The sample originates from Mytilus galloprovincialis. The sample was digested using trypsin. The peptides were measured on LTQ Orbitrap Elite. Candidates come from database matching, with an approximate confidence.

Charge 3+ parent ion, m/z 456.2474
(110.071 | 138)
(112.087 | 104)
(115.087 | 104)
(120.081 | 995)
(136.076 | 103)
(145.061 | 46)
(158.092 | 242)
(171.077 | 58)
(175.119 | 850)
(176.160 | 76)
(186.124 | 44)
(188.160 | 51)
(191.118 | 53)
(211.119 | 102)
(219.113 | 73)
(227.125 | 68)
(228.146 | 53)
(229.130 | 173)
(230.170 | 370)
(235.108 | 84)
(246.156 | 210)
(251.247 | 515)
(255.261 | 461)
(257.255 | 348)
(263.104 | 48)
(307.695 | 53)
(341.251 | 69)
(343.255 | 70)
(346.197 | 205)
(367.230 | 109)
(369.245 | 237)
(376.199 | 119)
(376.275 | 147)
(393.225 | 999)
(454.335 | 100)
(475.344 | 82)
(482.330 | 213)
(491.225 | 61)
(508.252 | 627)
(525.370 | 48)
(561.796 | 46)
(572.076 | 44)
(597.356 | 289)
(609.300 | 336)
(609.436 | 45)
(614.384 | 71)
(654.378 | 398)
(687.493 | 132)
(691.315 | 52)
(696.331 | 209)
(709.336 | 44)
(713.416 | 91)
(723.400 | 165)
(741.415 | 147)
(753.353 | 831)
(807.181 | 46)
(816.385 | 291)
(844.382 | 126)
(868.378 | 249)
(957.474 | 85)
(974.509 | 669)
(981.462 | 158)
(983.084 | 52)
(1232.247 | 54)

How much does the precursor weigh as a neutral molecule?
First m/z − 1.00728, then × 3: 1365.720 Da.

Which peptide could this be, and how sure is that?
* [+229.1629]-RIDGSTDFAR: 0.99

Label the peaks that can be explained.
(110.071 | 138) ?
(112.087 | 104) imm. R-NH3
(115.087 | 104) ?
(120.081 | 995) imm. F
(136.076 | 103) ?
(145.061 | 46) GS internal
(158.092 | 242) y(1)-NH3
(171.077 | 58) ?
(175.119 | 850) y(1)
(176.160 | 76) ?
(186.124 | 44) ?
(188.160 | 51) ?
(191.118 | 53) FA-CO internal
(211.119 | 102) ?
(219.113 | 73) FA internal
(227.125 | 68) ?
(228.146 | 53) y(2)-H2O
(229.130 | 173) y(2)-NH3
(230.170 | 370) whole tag
(235.108 | 84) DF-CO internal
(246.156 | 210) y(2)
(251.247 | 515) ?
(255.261 | 461) ?
(257.255 | 348) ?
(263.104 | 48) DF internal
(307.695 | 53) b(3)++
(341.251 | 69) ?
(343.255 | 70) ?
(346.197 | 205) ?
(367.230 | 109) ?
(369.245 | 237) ?
(376.199 | 119) y(3)-NH3
(376.275 | 147) ?
(393.225 | 999) y(3)
(454.335 | 100) ?
(475.344 | 82) ?
(482.330 | 213) b(2)-NH3
(491.225 | 61) y(4)-NH3
(508.252 | 627) y(4)
(525.370 | 48) ?
(561.796 | 46) ?
(572.076 | 44) ?
(597.356 | 289) b(3)-NH3
(609.300 | 336) y(5)
(609.436 | 45) ?
(614.384 | 71) b(3)
(654.378 | 398) b(4)-NH3
(687.493 | 132) ?
(691.315 | 52) ?
(696.331 | 209) y(6)
(709.336 | 44) ?
(713.416 | 91) ?
(723.400 | 165) ?
(741.415 | 147) b(5)-NH3
(753.353 | 831) y(7)
(807.181 | 46) ?
(816.385 | 291) ?
(844.382 | 126) ?
(868.378 | 249) y(8)
(957.474 | 85) ?
(974.509 | 669) b(7)
(981.462 | 158) y(9)
(983.084 | 52) ?
(1232.247 | 54) ?

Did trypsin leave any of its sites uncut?
1, after R1.

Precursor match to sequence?
0.0 ppm, based on a calculated m/z of 456.2474.

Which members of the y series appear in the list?
y1, y2, y3, y4, y5, y6, y7, y8 and y9.